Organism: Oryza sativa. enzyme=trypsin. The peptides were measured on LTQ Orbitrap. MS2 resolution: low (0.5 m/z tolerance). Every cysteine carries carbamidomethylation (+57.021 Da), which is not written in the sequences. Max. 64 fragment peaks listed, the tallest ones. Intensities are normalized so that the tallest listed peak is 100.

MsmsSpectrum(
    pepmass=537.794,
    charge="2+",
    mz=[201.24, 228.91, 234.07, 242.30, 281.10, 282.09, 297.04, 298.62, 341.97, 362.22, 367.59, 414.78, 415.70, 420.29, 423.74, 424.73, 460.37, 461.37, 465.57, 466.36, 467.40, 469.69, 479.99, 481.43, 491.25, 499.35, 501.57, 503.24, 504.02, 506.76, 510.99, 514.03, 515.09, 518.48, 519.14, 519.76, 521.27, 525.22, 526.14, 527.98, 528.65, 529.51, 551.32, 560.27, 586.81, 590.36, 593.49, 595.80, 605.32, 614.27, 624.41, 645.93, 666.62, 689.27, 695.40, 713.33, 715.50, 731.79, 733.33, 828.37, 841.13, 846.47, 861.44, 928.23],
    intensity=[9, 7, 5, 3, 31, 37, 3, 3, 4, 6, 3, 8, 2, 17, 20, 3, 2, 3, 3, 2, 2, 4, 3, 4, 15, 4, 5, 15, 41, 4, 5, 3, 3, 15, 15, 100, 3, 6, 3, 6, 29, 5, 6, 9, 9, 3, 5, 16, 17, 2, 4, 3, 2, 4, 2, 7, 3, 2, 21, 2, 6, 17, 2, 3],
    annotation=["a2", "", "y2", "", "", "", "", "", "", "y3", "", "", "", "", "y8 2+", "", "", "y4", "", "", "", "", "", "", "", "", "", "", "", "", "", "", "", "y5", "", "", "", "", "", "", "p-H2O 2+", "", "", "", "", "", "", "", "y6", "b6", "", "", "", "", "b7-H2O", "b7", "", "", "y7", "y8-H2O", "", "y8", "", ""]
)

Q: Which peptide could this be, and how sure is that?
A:
#1 DILQSGVQSK | near certain, 99%